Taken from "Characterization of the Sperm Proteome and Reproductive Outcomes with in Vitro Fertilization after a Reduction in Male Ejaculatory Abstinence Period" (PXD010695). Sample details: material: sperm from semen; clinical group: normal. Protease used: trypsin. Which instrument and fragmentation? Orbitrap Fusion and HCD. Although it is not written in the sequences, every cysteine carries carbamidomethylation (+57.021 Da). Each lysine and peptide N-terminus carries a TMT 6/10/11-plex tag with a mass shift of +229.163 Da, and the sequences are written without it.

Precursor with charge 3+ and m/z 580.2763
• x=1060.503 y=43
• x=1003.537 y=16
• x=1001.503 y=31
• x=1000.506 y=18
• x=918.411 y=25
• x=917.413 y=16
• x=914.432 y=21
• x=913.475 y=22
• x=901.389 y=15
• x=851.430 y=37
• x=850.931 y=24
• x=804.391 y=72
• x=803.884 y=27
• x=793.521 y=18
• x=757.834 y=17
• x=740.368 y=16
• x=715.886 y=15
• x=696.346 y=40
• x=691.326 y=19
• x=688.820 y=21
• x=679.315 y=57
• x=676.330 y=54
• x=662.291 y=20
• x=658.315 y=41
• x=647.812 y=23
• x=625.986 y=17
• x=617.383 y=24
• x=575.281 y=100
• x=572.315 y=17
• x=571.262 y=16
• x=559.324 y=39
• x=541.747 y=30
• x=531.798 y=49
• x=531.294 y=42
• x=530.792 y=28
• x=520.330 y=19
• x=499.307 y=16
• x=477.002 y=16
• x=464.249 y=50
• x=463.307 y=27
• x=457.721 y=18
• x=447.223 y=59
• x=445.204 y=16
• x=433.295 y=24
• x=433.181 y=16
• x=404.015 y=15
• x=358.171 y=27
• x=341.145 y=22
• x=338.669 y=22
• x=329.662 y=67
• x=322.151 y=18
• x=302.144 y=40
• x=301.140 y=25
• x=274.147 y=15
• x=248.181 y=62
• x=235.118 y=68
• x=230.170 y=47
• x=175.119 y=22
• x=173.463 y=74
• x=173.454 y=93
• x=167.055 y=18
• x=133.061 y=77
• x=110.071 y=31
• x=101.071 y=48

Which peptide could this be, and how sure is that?
GCQTQQQPHSPQN - almost certain

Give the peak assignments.
imm(Q) at 101.071; imm(H) at 110.071; y1 at 133.061; whole tag at 230.170; internal PHS at 322.151; y3-NH3 at 341.145; y3 at 358.171; y4 at 445.204; b2 at 447.223; b3 at 575.281; b9 2+ at 647.812; b4-H2O at 658.315; y6-NH3 at 662.291; b4 at 676.330; y6 at 679.315; b10 2+ at 691.326; b12 2+ at 803.884; b5 at 804.391; b6-H2O at 914.432; y8-H2O at 917.413; y8-NH3 at 918.411; b7 at 1060.503

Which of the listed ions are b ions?
b2, b3, b4, b5, b7, b9, b10 and b12.

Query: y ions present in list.
y1, y3, y4 and y6.

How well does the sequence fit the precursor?
The theoretical value, m/z 580.2758, yields a relative error of +0.9 ppm.

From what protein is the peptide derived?
Sperm mitochondrial-associated cysteine-rich protein (SMCP, P49901), residues 98 to 110.